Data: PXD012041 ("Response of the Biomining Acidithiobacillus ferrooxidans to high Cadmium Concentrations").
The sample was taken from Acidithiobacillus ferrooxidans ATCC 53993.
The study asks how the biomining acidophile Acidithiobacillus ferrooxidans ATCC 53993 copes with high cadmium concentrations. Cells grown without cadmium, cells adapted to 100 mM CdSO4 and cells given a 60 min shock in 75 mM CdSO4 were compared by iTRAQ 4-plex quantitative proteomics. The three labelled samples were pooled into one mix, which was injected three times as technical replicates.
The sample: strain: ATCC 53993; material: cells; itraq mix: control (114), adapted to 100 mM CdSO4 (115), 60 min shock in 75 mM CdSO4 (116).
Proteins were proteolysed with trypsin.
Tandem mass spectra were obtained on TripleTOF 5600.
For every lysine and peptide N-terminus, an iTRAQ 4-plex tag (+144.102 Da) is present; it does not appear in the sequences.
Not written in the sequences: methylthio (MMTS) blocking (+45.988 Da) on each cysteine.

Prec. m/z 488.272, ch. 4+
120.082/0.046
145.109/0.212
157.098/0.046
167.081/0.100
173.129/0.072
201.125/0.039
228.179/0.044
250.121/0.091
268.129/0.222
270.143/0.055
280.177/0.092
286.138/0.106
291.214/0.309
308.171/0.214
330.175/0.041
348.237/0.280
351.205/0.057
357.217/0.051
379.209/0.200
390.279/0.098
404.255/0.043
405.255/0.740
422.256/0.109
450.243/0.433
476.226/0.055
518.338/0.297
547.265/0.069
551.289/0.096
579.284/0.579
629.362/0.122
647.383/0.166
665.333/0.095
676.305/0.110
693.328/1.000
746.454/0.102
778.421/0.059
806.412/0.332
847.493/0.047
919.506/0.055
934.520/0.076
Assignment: YAAENIIPSTVELGGK [99%]
Mods: only the fixed ones
Molecular formula: C82[13C]6H144N20[15N]2O27
Monoisotopic mass: 1949.0713 Da
Backbone bonds with an ion: 15 of 15
Protein's organism: Acidithiobacillus ferrooxidans
Fragment assignments: whole tag at 145.109; internal-PST-H2O at 268.129; a1 at 280.177; internal-PST at 286.138; y1 at 291.214; b1 at 308.171; y2 at 348.237; b2 at 379.209; y3 at 405.255; a3 at 422.256; b3 at 450.243; y4 at 518.338; a4 at 551.289; b4 at 579.284; y5-H2O at 629.362; y5 at 647.383; a5 at 665.333; b5-NH3 at 676.305; b5 at 693.328; y6 at 746.454; a6 at 778.421; b6 at 806.412; y7 at 847.493; b7 at 919.506; y8 at 934.520